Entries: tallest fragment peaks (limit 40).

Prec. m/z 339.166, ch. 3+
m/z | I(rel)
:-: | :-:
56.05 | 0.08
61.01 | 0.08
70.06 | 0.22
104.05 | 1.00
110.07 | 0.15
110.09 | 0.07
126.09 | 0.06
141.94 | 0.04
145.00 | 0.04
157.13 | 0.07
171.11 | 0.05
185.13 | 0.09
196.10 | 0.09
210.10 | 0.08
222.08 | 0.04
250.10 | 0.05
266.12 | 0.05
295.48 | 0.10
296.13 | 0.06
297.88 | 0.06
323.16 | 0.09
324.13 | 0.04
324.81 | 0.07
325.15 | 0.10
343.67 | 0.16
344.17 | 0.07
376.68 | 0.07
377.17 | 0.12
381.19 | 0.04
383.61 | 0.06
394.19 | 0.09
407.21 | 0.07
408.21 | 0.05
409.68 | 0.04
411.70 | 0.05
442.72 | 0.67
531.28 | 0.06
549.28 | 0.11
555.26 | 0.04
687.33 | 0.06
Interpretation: MPTHGVSMR
Assignment confidence: 95%
Runners-up: none
Chemical formula: C41H70N14O12S2; Calculated mass: 1014.4739 Da; Cleavages seen: 4 of 8; Source protein: Ribulose bisphosphate carboxylase (rbcL, I3R375); Location: 293-301; Protein's organism: Haloferax mediterranei; Order not fixed by the main ion series: G5-R9
Interpreted peaks:
70.06 → immonium P
104.05 → immonium M
110.07 → immonium H
295.48 → y8^3
296.13 → internal THG
343.67 → y6^2
381.19 → internal HGVS
394.19 → y7^2
442.72 → y8^2
531.28 → y5-H2O
549.28 → y5

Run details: Material from Haloferax mediterranei ATCC 33500 was analysed. Sample conditions: strain: R-4 (ATCC 33500); material: membrane fraction (detergent micelles); genotype: wild type; treatment: anaerobic with 50 mM nitrate (denitrifying); time: 6 days anaerobic incubation; medium: 20% salt water with 0.5% yeast extract; extract: Triton X-100 solubilised membrane proteins; method: reversed-phase peptide LC, positive ESI QTOF, Auto MS/MS. Digested with trypsin. Fragmentation was done with CID.